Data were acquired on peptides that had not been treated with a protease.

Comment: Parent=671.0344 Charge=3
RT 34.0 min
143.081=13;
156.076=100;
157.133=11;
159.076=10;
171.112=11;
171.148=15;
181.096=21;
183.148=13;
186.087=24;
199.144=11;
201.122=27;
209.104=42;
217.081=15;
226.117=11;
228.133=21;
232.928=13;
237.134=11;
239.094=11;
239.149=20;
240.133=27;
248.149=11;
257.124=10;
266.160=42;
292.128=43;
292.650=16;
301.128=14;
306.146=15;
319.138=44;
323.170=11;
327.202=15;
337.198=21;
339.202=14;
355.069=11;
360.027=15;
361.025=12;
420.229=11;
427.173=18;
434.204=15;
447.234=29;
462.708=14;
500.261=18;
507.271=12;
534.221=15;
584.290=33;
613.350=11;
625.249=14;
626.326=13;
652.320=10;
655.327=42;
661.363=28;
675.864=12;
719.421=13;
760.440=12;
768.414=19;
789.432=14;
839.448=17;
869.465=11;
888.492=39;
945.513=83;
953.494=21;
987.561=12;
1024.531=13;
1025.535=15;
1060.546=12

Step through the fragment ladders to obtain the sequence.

The neutral mass calculated from the precursor m/z 671.0344 and charge 3+ is 2010.081 Da.

The y ions, taken from the C-terminus, build up from water plus a proton (19.018):
y1 156.076: +137.058 = H
y2 319.138: +163.062 = Y
y3 447.234: +128.096 = K
y4 584.290: +137.056 = H
y5 655.327: +71.037 = A
y6 768.414: +113.087 = L/I
y7 839.448: +71.034 = A
y8 953.494: +114.046 = N
y9 1024.531: +71.037 = A
From the end of the y ladder to the whole peptide (MH+): 986.56 = an unresolved gap

b series, read from the N-terminus, starting from a proton (1.007):
b2 143.081: +142.074 = possibly A + A
b3 306.146: +163.065 = Y
b4 434.204: +128.058 = Q
b6 661.363: +227.159 = a gap that fits K + V (order open)
b7 760.440: +99.077 = V
b ion 888.492: +128.052 = a gap that fits Q, or A + G (order open)
b ion 987.561: +99.069 = V

What the steps support is [gap 142.074]YQ[gap 227.159]V[gap 128.052]VANALAHKYH; they leave the rest open. Read L as L or I.

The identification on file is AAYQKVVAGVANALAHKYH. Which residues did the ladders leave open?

Gap 142.074 -> AA (142.074)
Gap 227.159 -> KV (227.163)
Gap 128.052 -> AG (128.059)
Whole peptide: calculated 2010.080 Da, measured 2010.081.

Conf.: confident, 99%
Ions assigned: y1 156.076 | y2 319.138 | y5 655.327 | b9 888.492 | y4 584.290 | y3 447.234 | b6 661.363 | y8 953.494 | internal VAG 228.133 | internal AHK 337.198 | y6 768.414 | internal AHKY 500.261 | y7 839.448 | y4^2 292.650 | b4 434.204 | y9 13C 1025.535 | b3 306.146 | internal VVAG 327.202 | y2-H2O 301.128 | y12^2 626.326 | b2 143.081 | y9 1024.531 | b7 760.440 | y13^2 675.864 | b10 987.561 | y7^2 420.229 | internal ANA 257.124